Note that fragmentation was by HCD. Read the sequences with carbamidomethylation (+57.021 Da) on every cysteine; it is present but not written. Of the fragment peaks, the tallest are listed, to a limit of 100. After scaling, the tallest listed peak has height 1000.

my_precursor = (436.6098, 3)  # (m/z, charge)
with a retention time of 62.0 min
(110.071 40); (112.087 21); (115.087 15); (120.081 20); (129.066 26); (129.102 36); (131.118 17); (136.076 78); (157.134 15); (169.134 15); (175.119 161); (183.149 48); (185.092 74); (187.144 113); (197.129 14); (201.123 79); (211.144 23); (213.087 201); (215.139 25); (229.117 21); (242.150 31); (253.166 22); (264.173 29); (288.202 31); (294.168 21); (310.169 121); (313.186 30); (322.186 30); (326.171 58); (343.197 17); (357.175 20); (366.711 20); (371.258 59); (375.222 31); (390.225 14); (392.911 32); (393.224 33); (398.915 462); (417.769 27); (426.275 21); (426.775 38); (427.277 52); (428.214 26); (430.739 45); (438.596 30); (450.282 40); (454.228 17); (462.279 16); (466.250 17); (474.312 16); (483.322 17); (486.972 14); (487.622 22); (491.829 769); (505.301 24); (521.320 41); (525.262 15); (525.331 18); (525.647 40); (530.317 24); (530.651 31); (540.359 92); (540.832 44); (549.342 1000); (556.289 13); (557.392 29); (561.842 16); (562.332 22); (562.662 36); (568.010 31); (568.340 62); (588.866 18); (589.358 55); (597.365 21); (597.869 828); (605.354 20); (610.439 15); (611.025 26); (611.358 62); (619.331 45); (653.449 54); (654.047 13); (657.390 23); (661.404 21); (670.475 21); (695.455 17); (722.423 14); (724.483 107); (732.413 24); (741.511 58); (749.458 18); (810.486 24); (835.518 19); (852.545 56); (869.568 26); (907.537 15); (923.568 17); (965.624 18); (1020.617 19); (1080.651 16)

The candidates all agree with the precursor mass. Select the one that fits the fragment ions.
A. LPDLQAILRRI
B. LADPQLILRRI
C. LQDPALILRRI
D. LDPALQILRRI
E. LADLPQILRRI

A.

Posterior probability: 0.99
Peak assignments: 288.202 is y2, 557.392 is y4, 670.475 is y5, 741.511 is y6, 371.258 is y6^2+, 869.568 is y7, 491.829 is y8^2+, 549.342 is y9^2+, 597.869 is y10^2+, 398.915 is y10^3+, 211.144 is b2, 326.171 is b3, 1020.617 is b9, 588.866 is b10^2+, 427.277 is y3-NH3, 540.359 is y4-NH3, 653.449 is y5-NH3, 724.483 is y6-NH3, 852.545 is y7-NH3, 426.775 is y7-NH3^2+, 965.624 is y8-NH3, 1080.651 is y9-NH3, 540.832 is y9-NH3^2+, 589.358 is y10-NH3^2+, 183.149 is a2, 185.092 is internal-PD-CO, 201.123 is internal-DL-CO, 213.087 is internal-PD, 229.117 is internal-DL, 242.150 is internal-LQ, 313.186 is internal-LQA, 357.175 is internal-DLQ, 428.214 is internal-DLQA, 454.228 is internal-PDLQ, 112.087 is imm. R-NH3